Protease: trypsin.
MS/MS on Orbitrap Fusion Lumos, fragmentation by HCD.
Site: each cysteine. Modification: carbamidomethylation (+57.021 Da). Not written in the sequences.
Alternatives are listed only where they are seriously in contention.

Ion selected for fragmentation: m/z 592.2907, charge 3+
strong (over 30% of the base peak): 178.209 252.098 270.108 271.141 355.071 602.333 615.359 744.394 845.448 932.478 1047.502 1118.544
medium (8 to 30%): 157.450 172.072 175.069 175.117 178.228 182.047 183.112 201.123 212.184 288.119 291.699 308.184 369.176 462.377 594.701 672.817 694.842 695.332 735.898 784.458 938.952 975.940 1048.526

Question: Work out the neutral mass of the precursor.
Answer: First m/z − 1.00728, then × 3: 1773.850 Da.

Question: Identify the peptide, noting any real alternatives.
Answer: [Acetyl]-ASSVGNVADSTEPTK[GG]R (very high)

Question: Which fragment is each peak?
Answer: y1 175.117 | y4 615.359 | y4^2 308.184 | y5 744.394 | y6 845.448 | y7 932.478 | y8 1047.502 | y9 1118.544 | y12^2 694.842 | b3 288.119 | b3-H2O 270.108 | b4-H2O 369.176 | int. GN 172.072 | int. SS 175.069 | int. VGN 271.141

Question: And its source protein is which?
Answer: UDP-N-acetylglucosamine--peptide N-acetylglucosaminyltransferase 110 kDa subunit (OGT, O15294), residues 2 to 17.